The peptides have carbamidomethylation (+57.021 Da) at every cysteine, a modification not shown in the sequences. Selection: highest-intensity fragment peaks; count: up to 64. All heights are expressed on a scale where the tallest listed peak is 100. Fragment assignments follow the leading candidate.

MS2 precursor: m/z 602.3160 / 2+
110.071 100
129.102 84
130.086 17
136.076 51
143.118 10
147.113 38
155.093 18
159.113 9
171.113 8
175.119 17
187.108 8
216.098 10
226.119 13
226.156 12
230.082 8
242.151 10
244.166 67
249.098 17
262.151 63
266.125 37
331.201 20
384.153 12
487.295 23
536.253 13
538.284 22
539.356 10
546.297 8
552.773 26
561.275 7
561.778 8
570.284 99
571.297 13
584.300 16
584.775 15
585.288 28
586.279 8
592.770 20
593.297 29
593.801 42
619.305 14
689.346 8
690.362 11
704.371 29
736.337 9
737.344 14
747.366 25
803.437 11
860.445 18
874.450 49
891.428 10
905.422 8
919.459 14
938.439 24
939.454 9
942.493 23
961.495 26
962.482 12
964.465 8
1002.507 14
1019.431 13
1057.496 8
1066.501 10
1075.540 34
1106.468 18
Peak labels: y1 at 175.119, y2 at 262.151, y5 at 619.305, y6 at 747.366, y7 at 860.445, y8 at 961.495, y9 at 1075.540, b8 at 942.493, b2-17 at 226.119
Peptide call: KNTIQEIDSR (prob. 90%)
Chemical formula: C49H86N16O19 | Calculated mass: 1202.6255 Da | Bonds covered: 7 of 9 | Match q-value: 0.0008 | Neutral mass: 1202.617 Da | Residues whose order the peaks leave open: E6-D8

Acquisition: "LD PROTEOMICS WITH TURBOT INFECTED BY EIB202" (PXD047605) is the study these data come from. Sample source (organism): Scophthalmus maximus. The sample: material: liver lipid droplets; time: 48 hours post-injection; treatment: PBS injection (control). Cleavage enzyme: trypsin. Fragmentation: HCD; instrument: Q Exactive HF.